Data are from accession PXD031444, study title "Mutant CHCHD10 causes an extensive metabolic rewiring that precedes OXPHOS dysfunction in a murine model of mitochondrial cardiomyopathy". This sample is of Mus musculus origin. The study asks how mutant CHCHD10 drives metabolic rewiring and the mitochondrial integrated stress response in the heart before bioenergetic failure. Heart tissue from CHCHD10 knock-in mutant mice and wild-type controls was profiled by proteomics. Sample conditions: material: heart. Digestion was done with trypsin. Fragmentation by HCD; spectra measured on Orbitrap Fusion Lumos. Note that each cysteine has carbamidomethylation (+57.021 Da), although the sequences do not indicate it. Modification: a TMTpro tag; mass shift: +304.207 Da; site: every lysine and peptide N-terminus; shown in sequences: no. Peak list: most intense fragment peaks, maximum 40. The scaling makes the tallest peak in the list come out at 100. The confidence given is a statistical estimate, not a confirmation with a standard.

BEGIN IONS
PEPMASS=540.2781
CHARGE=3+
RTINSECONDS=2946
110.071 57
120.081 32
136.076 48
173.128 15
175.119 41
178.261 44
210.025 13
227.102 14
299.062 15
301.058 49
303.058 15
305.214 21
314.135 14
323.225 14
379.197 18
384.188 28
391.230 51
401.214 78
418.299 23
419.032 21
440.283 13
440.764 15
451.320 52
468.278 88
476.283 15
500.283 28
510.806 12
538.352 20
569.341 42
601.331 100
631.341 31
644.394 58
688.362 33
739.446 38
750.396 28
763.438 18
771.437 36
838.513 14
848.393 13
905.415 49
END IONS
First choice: YYGCGLTVPER, 99%
Precursor error: -1.3 ppm | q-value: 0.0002 | From protein: Arsenite methyltransferase (As3mt, Q91WU5) | Protein's organism: Mus musculus | Measured neutral mass: 1617.812 Da
Ions assigned: 175.119 (y_1) | 401.214 (y_3) | 500.283 (y_4) | 601.331 (y_5) | 771.437 (y_7) | 468.278 (b_1) | 631.341 (b_2) | 688.362 (b_3) | 848.393 (b_4) | 905.415 (b_5) | 384.188 (y_3-NH3) | 440.283 (a_1) | 227.102 (int PE) | 136.076 (Imm-Y) | 305.214 (intact tag)